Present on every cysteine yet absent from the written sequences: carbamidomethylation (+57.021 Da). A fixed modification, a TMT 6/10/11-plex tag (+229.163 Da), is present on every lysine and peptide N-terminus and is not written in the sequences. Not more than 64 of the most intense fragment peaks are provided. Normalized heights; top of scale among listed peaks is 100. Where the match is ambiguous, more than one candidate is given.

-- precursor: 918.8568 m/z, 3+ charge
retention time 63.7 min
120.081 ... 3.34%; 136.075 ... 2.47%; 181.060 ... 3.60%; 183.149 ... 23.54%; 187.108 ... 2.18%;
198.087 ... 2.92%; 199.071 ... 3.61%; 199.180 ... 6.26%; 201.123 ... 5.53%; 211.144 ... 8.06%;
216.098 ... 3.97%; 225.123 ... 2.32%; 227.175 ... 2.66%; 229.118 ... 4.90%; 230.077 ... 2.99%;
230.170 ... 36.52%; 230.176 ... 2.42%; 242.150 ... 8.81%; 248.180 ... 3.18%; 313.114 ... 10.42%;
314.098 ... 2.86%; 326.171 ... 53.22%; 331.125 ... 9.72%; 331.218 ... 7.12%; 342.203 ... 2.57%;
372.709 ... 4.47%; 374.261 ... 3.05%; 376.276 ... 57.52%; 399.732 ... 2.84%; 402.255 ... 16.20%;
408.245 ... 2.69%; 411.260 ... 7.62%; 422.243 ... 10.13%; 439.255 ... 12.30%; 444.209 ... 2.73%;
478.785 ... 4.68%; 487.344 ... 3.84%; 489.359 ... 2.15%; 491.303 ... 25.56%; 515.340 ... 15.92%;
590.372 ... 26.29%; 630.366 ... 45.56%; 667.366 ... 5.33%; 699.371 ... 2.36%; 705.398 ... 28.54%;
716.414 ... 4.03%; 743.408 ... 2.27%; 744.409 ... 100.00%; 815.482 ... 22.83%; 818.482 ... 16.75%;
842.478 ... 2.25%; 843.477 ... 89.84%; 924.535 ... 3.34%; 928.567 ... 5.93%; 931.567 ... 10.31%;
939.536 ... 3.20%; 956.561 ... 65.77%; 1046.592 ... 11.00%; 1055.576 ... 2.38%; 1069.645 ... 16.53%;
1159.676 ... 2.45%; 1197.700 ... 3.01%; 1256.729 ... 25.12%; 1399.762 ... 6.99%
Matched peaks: [(183.149, "internal PI-CO"), (198.087, "internal QS-H2O"), (199.180, "internal LI-CO"), (201.123, "internal ID-CO"), (211.144, "internal PI"), (216.098, "internal QS"), (227.175, "internal LI"), (229.118, "internal ID"), (230.077, "internal DN"), (230.170, "cleaved tag"), (242.150, "internal IQ"), (313.114, "internal QSD-H2O"), (326.171, "internal PID"), (331.125, "internal QSD"), (331.218, "b1"), (342.203, "internal IDL"), (374.261, "a2"), (376.276, "y1"), (402.255, "b2"), (439.255, "internal PIDL"), (444.209, "internal IQSD"), (487.344, "a3"), (491.303, "y2"), (515.340, "b3"), (590.372, "y3"), (630.366, "b4"), (667.366, "internal PIDLLD"), (705.398, "y4"), (716.414, "a5"), (744.409, "b5"), (815.482, "a6"), (818.482, "y5"), (843.477, "b6"), (928.567, "a7"), (931.567, "y6"), (939.536, "b7-NH3"), (956.561, "b7"), (1046.592, "y7"), (1069.645, "b8"), (1159.676, "y8"), (1197.700, "b9"), (1256.729, "y9"), (1399.762, "b11")]
Candidate: TAIDNVLIQSDVPIDLLDVDK, probability 0.99
Elemental formula: C117[13C]8H210N26[15N]2O40 | Monoisotopic mass: 2753.5468 Da | Matched intensity: 92% | Bond coverage: 19 of 20 | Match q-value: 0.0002 | Neutral mass: 2753.549 Da | Stretches of unproven order: S10-D11

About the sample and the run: Organism(s): Rattus norvegicus. The sample: material: whole brain. Enzymatic digestion was performed using trypsin. The measurements used Orbitrap Fusion as the mass spectrometer and HCD for fragmentation.